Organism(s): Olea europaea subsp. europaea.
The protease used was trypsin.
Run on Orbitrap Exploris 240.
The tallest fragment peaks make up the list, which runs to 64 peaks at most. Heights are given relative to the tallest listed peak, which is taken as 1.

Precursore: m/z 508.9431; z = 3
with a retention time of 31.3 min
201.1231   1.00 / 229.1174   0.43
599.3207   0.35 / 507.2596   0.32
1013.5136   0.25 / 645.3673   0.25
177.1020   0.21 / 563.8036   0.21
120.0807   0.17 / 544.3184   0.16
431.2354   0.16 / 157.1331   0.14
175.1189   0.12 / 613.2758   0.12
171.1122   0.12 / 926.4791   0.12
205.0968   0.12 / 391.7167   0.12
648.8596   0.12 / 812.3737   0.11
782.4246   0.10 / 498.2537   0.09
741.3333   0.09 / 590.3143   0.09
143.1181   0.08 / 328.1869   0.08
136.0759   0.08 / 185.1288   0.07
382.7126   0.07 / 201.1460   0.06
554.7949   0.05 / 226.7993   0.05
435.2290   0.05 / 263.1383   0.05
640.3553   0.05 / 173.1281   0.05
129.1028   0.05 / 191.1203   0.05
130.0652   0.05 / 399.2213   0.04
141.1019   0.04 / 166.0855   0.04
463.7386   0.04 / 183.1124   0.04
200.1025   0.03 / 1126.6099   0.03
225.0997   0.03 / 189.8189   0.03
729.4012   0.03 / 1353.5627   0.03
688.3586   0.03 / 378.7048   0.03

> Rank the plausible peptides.
DLVALSGSHTIGQAR (confidence 0.99)

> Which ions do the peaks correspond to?
int(VA-CO) = 143.1181 | int(AL-CO) = 157.1331 | int(VA) = 171.1122 | y1 = 175.1189 | int(AL) = 185.1288 | int(QA) = 200.1025 | a2 = 201.1231 | int(SH) = 225.0997 | b2 = 229.1174 | b3 = 328.1869 | y7-H2O^2 = 382.7126 | y7^2 = 391.7167 | b4 = 399.2213 | y4 = 431.2354 | y8^2 = 435.2290 | y9^2 = 463.7386 | y10-H2O^2 = 498.2537 | y10^2 = 507.2596 | y5 = 544.3184 | y11-H2O^2 = 554.7949 | y11^2 = 563.8036 | y12-H2O^2 = 590.3143 | y12^2 = 599.3207 | y6 = 645.3673 | y13^2 = 648.8596 | y7 = 782.4246 | y9 = 926.4791 | y10 = 1013.5136 | y11 = 1126.6099

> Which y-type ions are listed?
y1, y4, y5, y6, y7, y8, y9, y10, y11, y12 and y13.

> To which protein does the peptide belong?
Peroxidase (OLEA9_A064890, A0A8S0PTA3), residues 183 to 197.

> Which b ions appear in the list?
b2, b3 and b4.

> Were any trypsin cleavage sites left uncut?
There are none.